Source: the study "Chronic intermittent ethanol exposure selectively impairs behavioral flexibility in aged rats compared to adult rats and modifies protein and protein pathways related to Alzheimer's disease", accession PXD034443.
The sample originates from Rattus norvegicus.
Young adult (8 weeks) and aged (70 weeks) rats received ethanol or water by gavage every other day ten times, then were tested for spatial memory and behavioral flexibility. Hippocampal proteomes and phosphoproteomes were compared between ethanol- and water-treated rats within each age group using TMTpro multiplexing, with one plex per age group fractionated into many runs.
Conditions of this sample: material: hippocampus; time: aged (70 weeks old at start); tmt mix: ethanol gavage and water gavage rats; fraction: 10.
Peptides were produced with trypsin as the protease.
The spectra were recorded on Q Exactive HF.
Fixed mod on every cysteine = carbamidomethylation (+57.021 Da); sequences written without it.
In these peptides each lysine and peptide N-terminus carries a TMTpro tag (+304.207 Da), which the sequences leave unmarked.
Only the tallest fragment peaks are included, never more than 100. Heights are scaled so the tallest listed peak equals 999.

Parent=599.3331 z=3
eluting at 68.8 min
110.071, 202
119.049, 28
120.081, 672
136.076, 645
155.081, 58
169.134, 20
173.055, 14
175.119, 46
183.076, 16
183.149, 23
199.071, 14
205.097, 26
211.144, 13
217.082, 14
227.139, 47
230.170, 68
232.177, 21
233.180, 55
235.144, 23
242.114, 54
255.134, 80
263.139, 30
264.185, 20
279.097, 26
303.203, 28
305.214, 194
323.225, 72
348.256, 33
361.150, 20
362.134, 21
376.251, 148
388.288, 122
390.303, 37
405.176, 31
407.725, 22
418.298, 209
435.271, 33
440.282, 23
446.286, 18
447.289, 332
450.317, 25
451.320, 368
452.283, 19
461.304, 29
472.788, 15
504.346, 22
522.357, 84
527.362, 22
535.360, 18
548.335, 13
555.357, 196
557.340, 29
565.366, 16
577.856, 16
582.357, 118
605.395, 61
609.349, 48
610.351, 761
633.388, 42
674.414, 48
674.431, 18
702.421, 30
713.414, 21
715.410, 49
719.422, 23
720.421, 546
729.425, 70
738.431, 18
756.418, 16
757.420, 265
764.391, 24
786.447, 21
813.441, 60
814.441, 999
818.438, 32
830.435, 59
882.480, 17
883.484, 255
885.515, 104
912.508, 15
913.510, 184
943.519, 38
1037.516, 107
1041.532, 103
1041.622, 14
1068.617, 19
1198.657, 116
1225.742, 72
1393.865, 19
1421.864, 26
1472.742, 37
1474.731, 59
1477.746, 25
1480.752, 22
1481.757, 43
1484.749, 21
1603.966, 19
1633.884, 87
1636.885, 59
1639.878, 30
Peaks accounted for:
y1	451.320
y2	522.357
y3	605.395
y3^2+	303.203
y4	720.421
y5	883.484
b1	376.251
b2	447.289
b3	610.351
b4	757.420
b5	814.441
b6	913.510
y2-H2O	504.346
a1	348.256
a3	582.357
a4	729.425
a5	786.447
a6	885.515
internal T[-18.0106]A	155.081
internal DT[-18.0106]	199.071
internal FG	205.097
internal VY-CO	235.144
internal VY	263.139
internal YD	279.097
internal YDT[-18.0106]	362.134
Imm-F	120.081
Imm-Y	136.076
tag ion	305.214
Sequence: AAYFGVYDT[-18.0106]AK
Assignment confidence: good
Competing matches: none
Modified residues: dehydration on T9; Calculated mass: 1794.9802 Da; Error: -1.5 ppm; Cleavages seen: 10 of 10; Protein match: ADP/ATP translocase 1 (Slc25a4, Q05962); Position in protein: 189-199; Organism: Rattus norvegicus; Observed mass: 1794.977 Da; Stretches of unproven order: none